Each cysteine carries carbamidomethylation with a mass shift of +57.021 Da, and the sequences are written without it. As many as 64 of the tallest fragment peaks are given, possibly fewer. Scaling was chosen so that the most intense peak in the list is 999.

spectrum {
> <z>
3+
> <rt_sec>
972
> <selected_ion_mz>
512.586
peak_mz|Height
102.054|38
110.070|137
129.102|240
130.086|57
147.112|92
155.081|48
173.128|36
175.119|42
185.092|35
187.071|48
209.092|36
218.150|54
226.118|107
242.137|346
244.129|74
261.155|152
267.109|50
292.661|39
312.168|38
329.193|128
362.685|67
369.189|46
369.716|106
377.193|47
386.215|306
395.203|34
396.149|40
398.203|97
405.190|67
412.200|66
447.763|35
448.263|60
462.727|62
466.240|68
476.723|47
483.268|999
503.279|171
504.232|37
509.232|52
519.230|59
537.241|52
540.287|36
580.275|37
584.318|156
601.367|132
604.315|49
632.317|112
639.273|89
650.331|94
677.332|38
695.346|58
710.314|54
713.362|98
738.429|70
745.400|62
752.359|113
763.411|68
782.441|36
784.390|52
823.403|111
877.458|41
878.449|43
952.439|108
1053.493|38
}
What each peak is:
- 483.268: y5
- 242.137: y5^2
- 386.215: y4
- 584.318: y6
- 110.070: Imm-H
- 329.193: y3
- 752.359: b6
- 823.403: b7
- 952.439: b8
- 226.118: b2-H2O
- 713.362: y7
- 639.273: b5
- 244.129: b2
- 466.240: y5-NH3
- 412.200: b7^2
- 695.346: y7-H2O
- 509.232: int HEEL
- 784.390: y8
- 267.109: int HE
- 155.081: int PG
- 476.723: b8^2
- 377.193: int KHE-H2O
- 369.189: y4-NH3
- 175.119: y1
- 396.149: int HEE
- 292.661: y6^2
- 102.054: Imm-E
- 312.168: y3-NH3
- 1053.493: b9
- 395.203: int KHE
Call: DKHEELAETPGPGR - 98%
Modifications: none
Molecular formula: C64H102N20O24
Share of listed intensity explained: 60%
Bond coverage: 9 of 13
Protein: Corepressor complex CRC230 (CRC230, S8EVD3)
Protein's organism: Toxoplasma gondii

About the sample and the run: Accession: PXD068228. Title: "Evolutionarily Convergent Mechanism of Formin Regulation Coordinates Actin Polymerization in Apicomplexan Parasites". The sample is from Toxoplasma gondii ME49. Sample conditions: strain: ME49; extract: in-gel tryptic digest. Protein digestion was performed with trypsin. Source instrument: Orbitrap Eclipse.